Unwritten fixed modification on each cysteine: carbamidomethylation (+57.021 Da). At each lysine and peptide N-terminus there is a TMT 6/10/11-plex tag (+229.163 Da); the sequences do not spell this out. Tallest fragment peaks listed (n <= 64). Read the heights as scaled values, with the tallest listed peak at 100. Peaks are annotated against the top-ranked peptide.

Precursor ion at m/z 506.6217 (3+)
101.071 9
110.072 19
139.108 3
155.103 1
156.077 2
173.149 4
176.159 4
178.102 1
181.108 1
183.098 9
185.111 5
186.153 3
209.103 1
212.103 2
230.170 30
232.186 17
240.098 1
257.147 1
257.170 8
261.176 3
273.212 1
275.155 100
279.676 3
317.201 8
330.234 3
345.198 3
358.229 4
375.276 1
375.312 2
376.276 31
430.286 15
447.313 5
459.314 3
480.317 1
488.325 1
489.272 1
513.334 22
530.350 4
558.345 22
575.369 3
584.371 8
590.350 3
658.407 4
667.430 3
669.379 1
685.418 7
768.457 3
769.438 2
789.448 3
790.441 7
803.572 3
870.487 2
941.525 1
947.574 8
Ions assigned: y1 (376.276); y2 (513.334); y2++ (257.170); y3 (584.371); y4 (685.418); b1 (317.201); b2 (430.286); b3 (558.345); y5-CH4SO (768.457); b4-NH3 (669.379); b5-CH4SO (769.438); b6-CH4SO (870.487); b7-CH4SO (941.525); a3 (530.350); imm Q (101.071); imm H (110.072); tag ion (230.170)
Proposed sequence: SLQQM[Oxidation]TAHK [0.99]
Elemental formula: C59[13C]8H114N16[15N]2O19S | Mass error: -0.3 ppm | Backbone bonds with an ion: 7 of 8 | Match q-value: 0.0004 | Precursor neutral mass: 1516.843 Da | Peptide ends: one end was not made by the enzyme | Order taken from the database: Q4-M5

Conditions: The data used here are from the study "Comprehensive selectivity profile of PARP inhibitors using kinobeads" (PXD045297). Species: Homo sapiens. Conditions of this sample: material: lysate mix of HEK293, K-562, HepG2 cells and placenta; method: kinobeads pull-down, TMT labelled. Proteins were subjected to digestion with trypsin.